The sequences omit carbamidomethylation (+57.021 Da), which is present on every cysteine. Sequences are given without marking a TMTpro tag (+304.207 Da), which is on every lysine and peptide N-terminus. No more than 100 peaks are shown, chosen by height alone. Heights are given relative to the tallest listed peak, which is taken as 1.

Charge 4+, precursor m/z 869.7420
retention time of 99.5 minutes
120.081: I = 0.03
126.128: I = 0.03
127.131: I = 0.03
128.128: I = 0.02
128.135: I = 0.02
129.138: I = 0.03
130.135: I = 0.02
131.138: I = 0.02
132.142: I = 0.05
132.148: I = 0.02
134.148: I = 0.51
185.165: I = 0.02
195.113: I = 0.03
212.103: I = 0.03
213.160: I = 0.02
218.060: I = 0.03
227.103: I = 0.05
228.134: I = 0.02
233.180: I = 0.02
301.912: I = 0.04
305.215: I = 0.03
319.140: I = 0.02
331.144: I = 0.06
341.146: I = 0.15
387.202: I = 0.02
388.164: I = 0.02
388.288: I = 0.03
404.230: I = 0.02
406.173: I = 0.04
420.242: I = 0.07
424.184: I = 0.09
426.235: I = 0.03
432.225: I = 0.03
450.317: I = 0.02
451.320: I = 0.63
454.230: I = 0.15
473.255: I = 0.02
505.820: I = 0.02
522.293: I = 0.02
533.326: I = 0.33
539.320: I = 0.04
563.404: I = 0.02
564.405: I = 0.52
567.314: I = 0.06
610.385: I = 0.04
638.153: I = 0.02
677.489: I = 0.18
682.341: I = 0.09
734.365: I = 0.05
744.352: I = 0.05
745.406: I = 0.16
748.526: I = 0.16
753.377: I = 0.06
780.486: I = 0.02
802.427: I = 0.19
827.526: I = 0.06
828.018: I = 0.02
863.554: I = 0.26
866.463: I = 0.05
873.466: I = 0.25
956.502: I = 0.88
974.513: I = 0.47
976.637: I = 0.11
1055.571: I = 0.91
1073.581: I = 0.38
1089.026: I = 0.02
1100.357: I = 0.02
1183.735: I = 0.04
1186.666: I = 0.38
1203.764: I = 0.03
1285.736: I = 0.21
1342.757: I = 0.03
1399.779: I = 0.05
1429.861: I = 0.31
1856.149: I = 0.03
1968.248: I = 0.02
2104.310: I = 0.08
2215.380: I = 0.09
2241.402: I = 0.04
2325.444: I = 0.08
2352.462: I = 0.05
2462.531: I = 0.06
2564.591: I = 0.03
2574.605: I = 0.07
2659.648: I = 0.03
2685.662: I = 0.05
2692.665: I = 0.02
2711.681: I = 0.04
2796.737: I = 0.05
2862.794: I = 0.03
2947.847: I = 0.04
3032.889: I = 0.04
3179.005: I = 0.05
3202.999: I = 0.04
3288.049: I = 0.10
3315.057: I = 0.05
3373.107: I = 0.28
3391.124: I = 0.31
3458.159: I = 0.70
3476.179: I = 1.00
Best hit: DIPDGATVLVGGFGLCGIPENLIDALLK - almost certain, 99%
Modified residues: only the fixed ones; Chemical formula: C145[13C]14H261N33[15N]4O46S; Bonds covered: 19 of 27; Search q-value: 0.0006; Order not shown by the fragments: P3-D4, F13-I18, P19-E20, N21-L22
Ion assignments:
y1 451.320
y2 564.405
y3 677.489
y4 748.526
y5 863.554
y6 976.637
y8 1203.764
y10 1429.861
b1 420.242
b2 533.326
b4 745.406
b5 802.427
b6 873.466
b7 974.513
b8 1073.581
b9 1186.666
b10 1285.736
b11 1342.757
b12 1399.779
b7-H2O 956.502
b8-H2O 1055.571
internal-VL-CO 185.165
internal-VL 213.160
internal-CG 218.060
internal-PE 227.103
internal-NL 228.134
internal-GGFG 319.140
internal-GLC 331.144
internal-PEN 341.146
internal-GLCG 388.164
internal-IPEN 454.230
internal-PENLI 567.314
internal-PENLID 682.341
imm(F) 120.081
intact tag 305.215
tag reporter 126.128
tag reporter 127.131
tag reporter 128.128
tag reporter 128.135
tag reporter 129.138
tag reporter 130.135
tag reporter 131.138
tag reporter 132.142
tag reporter 132.148
tag reporter 134.148

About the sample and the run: The sample: organism: Homo sapiens; strain: H1299; material: cells. The proteins underwent trypsin digestion. Spectrometer: Q Exactive HF-X.